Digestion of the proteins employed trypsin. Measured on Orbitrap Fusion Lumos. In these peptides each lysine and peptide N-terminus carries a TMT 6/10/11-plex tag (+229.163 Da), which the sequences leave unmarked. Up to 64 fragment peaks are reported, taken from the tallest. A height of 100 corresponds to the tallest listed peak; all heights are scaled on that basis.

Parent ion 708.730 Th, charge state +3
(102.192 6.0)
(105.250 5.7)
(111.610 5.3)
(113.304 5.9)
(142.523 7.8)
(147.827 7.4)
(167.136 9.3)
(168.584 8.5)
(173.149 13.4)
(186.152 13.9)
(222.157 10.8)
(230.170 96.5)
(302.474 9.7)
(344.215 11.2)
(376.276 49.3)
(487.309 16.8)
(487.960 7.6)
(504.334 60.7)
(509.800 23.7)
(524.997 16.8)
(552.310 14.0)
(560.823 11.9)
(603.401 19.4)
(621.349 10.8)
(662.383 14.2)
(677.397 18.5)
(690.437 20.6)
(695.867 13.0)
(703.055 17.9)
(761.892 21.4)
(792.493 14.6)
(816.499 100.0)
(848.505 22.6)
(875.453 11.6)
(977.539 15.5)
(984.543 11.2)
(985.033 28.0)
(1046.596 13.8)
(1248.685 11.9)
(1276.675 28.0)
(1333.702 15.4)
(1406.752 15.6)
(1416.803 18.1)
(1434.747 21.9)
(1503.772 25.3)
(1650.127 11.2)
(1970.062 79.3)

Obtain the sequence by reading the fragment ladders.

Neutral precursor mass: 2123.168 Da, from m/z 708.730 at charge 3+.

y-ion ladder, read starting at the C-terminus, from H2O plus a proton (19.018):
y1 376.276: +357.258 = K(+229.16)
y2 504.334: +128.058 = Q
y3 603.401: +99.067 = V
y4 690.437: +87.036 = S
y6 848.505: +158.068 = a gap (could be A + S, or G + T, in either order)
y7 977.539: +129.034 = E
Subtracting the last y ion from MH+: 1146.64 = a gap (residues unknown)

b fragments, read from the N-terminus, starting with one proton (1.007):
b1 344.215: +343.208 = N with the terminal +229.16
b3 816.499: +472.284 = a gap (could be D + K(+229.16), in either order)
b5 1046.596: +230.097 = a gap (could be E + T, or M + V, in either order)
b7 1276.675: +230.079 = a gap (could be E + T, in either order)
b8 1333.702: +57.027 = G
b9 1434.747: +101.045 = T

Between the cleavages of b 1046.596 and y 977.539, by the precursor mass: 101.05 = T

Together the steps give N[472.284][230.097]TEGTSVQK, with each open stretch written as its mass.

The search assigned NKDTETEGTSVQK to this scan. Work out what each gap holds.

K(+229.16)D accounts for the 472.284 gap (calc. 472.285).
TE accounts for the 230.097 gap (calc. 230.090).
The whole peptide comes to 2123.168 Da, against 2123.168 measured.

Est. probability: 0.99
What each peak is: {"tag ion": 230.170, "b1": 344.215, "y1": 376.276, "y2-17": 487.309, "y2": 504.334, "y3": 603.401, "y4": 690.437, "precursor-17^3+": 703.055, "b3": 816.499, "y6": 848.505, "y7": 977.539, "b5": 1046.596, "a7": 1248.685, "b7": 1276.675, "b8": 1333.702, "a9": 1406.752, "b9": 1434.747, "b10-18": 1503.772}